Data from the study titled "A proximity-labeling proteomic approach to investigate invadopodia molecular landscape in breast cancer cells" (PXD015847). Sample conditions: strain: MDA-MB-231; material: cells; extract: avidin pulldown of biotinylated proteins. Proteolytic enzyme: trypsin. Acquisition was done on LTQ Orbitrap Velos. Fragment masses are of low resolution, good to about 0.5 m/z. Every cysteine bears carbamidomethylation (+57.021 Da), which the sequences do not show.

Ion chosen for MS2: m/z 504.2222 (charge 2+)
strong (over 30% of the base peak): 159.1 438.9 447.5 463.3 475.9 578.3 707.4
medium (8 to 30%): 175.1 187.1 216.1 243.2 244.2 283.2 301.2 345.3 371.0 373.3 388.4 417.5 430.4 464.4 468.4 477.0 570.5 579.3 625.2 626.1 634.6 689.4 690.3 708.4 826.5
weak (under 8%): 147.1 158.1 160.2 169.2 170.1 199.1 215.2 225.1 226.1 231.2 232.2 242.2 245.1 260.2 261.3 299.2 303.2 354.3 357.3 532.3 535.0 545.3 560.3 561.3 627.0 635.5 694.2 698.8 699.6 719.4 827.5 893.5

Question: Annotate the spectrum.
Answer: {"y1": 175.1, "y2": 303.2, "y3": 463.3, "y4": 578.3, "y5": 707.4, "y5^2+": 354.3, "y6": 893.5, "y6^2+": 447.5, "y7^2+": 475.9, "b3": 301.2, "b4": 430.4, "b5": 545.3, "b7^2+": 417.5, "y1-17": 158.1, "y4-18": 560.3, "y4-17": 561.3, "y5-18": 689.4, "b3-18": 283.2, "immonium W": 159.1, "y3 M+1": 464.4, "y4 M+1": 579.3, "y5 M+1": 708.4}

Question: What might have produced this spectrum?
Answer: GGWEDCKR
Posterior probability: 99%

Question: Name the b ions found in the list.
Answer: b3, b4, b5 and b7.

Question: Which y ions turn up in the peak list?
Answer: y1, y2, y3, y4, y5, y6 and y7.

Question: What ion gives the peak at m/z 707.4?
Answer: The peak at m/z 707.4 is y5: the last 5 residues (EDCKR), charge 1+.

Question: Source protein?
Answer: Trinucleotide repeat-containing gene 6B protein (TNRC6B, Q9UPQ9), residues 795 to 802.